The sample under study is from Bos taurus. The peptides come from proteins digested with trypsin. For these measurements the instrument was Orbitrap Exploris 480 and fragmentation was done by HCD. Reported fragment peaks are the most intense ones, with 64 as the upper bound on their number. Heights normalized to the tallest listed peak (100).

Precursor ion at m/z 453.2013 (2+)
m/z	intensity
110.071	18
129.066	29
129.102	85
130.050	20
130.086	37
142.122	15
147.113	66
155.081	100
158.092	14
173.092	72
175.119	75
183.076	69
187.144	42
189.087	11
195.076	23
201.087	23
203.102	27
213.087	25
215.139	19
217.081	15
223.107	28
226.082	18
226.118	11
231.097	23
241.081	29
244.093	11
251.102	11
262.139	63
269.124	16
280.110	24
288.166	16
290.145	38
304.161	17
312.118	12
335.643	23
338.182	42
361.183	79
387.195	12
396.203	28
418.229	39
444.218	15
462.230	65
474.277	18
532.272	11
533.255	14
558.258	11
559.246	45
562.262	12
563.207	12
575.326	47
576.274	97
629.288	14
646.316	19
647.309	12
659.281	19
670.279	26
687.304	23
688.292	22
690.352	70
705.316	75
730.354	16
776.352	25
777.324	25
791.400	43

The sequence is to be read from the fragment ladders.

Precursor m/z = 453.2013, charge = 2+, neutral mass = 904.388 Da.

Stepping through the y ions from the C-terminus, beginning from water plus a proton (19.018):
y1 175.119: +156.101 = R
y2 304.161: +129.042 = E
y3 361.183: +57.022 = G
y4 462.230: +101.047 = T
y5 576.274: +114.044 = N
y6 705.316: +129.042 = E
y7 776.352: +71.036 = A
Delta mass, final y ion to intact peptide (MH+): 129.04 = E

Match = EAENTGER, mass (calc.) = 904.389 Da.

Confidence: 0.99
Ions assigned:
158.092 y1-NH3
173.092 a2
175.119 y1
183.076 b2-H2O
201.087 b2
223.107 y4-NH3++
304.161 y2
312.118 b3-H2O
361.183 y3
444.218 y4-H2O
462.230 y4
558.258 y5-H2O
559.246 y5-NH3
576.274 y5
687.304 y6-H2O
688.292 y6-NH3
705.316 y6
776.352 y7